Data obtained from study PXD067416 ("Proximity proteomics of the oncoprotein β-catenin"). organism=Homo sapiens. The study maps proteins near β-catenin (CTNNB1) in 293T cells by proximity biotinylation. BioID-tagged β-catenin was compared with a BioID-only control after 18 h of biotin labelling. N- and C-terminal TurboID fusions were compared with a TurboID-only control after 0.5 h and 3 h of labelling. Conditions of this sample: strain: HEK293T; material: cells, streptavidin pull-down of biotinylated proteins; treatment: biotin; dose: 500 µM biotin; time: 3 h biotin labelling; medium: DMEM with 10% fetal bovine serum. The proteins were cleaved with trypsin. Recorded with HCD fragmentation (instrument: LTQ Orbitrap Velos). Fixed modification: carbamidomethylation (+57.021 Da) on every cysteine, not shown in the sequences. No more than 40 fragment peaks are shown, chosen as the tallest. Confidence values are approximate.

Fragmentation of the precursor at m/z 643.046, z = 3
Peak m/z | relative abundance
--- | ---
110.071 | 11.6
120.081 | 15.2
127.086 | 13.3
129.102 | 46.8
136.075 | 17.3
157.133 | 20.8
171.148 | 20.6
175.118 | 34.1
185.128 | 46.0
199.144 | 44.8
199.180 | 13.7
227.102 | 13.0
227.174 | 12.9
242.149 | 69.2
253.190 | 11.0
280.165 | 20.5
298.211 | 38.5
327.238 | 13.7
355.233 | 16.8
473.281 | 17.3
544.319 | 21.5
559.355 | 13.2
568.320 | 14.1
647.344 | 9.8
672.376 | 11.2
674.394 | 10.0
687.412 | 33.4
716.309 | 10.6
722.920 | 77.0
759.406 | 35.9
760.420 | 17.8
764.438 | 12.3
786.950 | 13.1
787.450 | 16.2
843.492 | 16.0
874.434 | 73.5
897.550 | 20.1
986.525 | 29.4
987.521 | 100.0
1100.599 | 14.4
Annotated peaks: y13^2 722.920; b3 242.149; y1 175.118; b4 355.233; y14^2 13C 787.450; y15^2 843.492; y5 568.320; a4 327.238; y14^2 786.950; y12^2 674.394
Rank 1: AGLLQPPVRIVSQPQPAR
Assignment confidence: 90%
Other candidates: nothing close
Calculated monoisotopic mass: 1926.1163 Da
Matched intensity: 27%
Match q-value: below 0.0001
From protein: Cell division cycle and apoptosis regulator protein 1 (CCAR1, Q8IX12)
Measured neutral mass: 1926.116 Da
Order not shown by the fragments: A1-L3, P7-Q13, P14-A17